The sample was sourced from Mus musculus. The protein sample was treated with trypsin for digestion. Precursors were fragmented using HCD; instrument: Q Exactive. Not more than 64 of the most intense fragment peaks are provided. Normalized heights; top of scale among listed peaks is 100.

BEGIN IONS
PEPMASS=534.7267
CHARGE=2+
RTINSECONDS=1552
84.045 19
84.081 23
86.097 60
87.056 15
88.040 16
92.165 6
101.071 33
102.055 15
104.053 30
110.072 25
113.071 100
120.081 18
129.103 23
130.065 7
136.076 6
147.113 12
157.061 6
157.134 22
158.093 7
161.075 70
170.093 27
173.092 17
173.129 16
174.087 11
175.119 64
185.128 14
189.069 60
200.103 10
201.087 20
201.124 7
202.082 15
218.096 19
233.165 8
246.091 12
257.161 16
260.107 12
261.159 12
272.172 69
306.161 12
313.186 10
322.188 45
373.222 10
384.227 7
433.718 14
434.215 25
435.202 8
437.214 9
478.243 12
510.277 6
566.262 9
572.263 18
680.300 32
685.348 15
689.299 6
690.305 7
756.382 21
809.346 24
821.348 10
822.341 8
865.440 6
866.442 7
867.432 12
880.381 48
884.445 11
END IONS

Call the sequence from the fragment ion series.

From precursor m/z 534.7267 and charge 2+, the neutral mass comes to 1067.439 Da.

y ions read from the C-terminal end; the starting point is water plus a proton (19.018):
y1 175.119: +156.101 = R
y2 322.188: +147.069 = F
y3 437.214: +115.026 = D
y4 566.262: +129.048 = E
y5 680.300: +114.038 = N
y6 809.346: +129.046 = E
y7 880.381: +71.035 = A
The whole peptide (MH+) lies 188.07 above the last y ion, matching possibly G + M, or S + T (order not shown)

b series, N-terminal end first, starting from the mass of a proton (1.007):
b2 189.069: +188.062 = possibly G + M, or S + T (order not shown)
b3 260.107: +71.038 = A

Putting the steps together: {188.062}AENEDFR. This is not a full sequence.

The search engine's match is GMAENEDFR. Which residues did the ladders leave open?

188.062: GM, 188.062 by calculation
Whole peptide: calculated 1067.434 Da, measured 1067.439.

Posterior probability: 99%
Matched peaks:
84.045 imm E-H2O
87.056 imm N
88.040 imm D
102.055 imm E
104.053 imm M
120.081 imm F
158.093 y1-NH3
161.075 a2
175.119 y1
189.069 b2
260.107 b3
322.188 y2
437.214 y3
566.262 y4
680.300 y5
809.346 y6
880.381 y7